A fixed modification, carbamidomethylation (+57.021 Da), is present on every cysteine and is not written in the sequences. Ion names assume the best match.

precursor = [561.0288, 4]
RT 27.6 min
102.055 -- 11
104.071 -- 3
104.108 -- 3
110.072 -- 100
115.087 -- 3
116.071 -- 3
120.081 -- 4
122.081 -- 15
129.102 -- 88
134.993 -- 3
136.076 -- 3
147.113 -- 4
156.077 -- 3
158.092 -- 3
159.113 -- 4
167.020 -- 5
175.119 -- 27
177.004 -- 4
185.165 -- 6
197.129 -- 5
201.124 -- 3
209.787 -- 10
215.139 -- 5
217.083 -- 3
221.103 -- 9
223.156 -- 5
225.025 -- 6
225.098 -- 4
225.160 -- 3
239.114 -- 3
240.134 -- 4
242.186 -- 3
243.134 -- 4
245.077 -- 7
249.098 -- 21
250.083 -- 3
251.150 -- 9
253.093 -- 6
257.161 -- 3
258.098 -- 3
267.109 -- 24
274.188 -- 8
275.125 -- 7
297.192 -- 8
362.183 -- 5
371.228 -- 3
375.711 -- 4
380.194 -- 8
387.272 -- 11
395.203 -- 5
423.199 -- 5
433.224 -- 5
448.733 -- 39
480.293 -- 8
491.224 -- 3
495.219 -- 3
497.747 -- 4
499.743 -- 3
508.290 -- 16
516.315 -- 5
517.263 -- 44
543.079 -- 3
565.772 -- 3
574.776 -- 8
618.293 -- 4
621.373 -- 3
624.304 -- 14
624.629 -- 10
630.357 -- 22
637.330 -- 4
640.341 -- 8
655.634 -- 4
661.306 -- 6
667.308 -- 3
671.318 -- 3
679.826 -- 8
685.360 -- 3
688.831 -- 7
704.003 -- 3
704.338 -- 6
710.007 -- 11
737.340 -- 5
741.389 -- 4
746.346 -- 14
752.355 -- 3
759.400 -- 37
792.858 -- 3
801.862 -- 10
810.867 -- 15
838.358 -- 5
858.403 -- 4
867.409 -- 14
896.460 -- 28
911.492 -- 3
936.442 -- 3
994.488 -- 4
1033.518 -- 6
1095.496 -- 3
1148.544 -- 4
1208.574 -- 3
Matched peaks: 175.119 -> y1 +R; 274.188 -> y2 +V; 387.272 -> y3 +I; 516.315 -> y4 +E; 630.357 -> y5 +N; 759.400 -> y6 +E; 896.460 -> y7 +H; 448.733 -> y7^2; 1033.518 -> y8 +H; 517.263 -> y8^2; 1148.544 -> y9 +D; 574.776 -> y9^2; 624.304 -> y10^2 +V; 688.831 -> y11^2 +E; 746.346 -> y12^2 +D; 810.867 -> y13^2 +E; 867.409 -> y14^2 +L; 667.308 -> y16^3 +EH; 710.007 -> y17^3 +K; 242.186 -> b2 +LK; 371.228 -> b3 +E; 508.290 -> b4 +H; 621.373 -> b5 +L; 375.711 -> b6^2 +E; 433.224 -> b7^2 +D; 994.488 -> b8 +E; 497.747 -> b8^2; 1208.574 -> b10 +VD; 158.092 -> y1-NH3; 257.161 -> y2-NH3; 741.389 -> y6-H2O; 565.772 -> y9-H2O^2; 679.826 -> y11-H2O^2; 737.340 -> y12-H2O^2; 801.862 -> y13-H2O^2; 858.403 -> y14-H2O^2; 225.160 -> b2-NH3; 480.293 -> a4; 215.139 -> internal LE-CO; 217.083 -> internal ED-CO; 223.156 -> internal HL-CO; 225.098 -> internal DH-CO; 239.114 -> internal EH-CO; 243.134 -> internal LE; 245.077 -> internal ED; 249.098 -> internal EH-H2O; 251.150 -> internal HL; 253.093 -> internal DH; 267.109 -> internal EH; 275.125 -> internal HH; 362.183 -> internal EHL-H2O; 380.194 -> internal EHL; 395.203 -> internal KEH; 495.219 -> internal HLED; 102.055 -> Imm-E; 110.072 -> Imm-H
ID: LKEHLEDEVDHHENEIVR
Probability: 0.99
Alternative assignments: none in contention
Chemical formula: C95H149N29O34 | Theoretical neutral mass: 2240.0822 Da | Precursor error: +1.7 ppm | Explained intensity: 69% | Cleavages seen: 17 of 17 | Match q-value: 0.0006 | Measured neutral mass: 2240.086 Da | Order taken from the database: none

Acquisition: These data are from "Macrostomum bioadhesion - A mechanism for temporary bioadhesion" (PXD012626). The biological material was derived from Macrostomum lignano. The study identifies the proteins behind temporary adhesion in the flatworm Macrostomum lignano. Adhesive footprints from intact and tail-amputated worms, deglycosylated tail tissue, and lectin PNA pull-downs with blocked-lectin controls were analysed by LC-MS/MS after digestion with different proteases. Sample conditions: strain: DV1. Protein digestion was performed with trypsin. MS2 spectra: HCD, acquired on Q Exactive.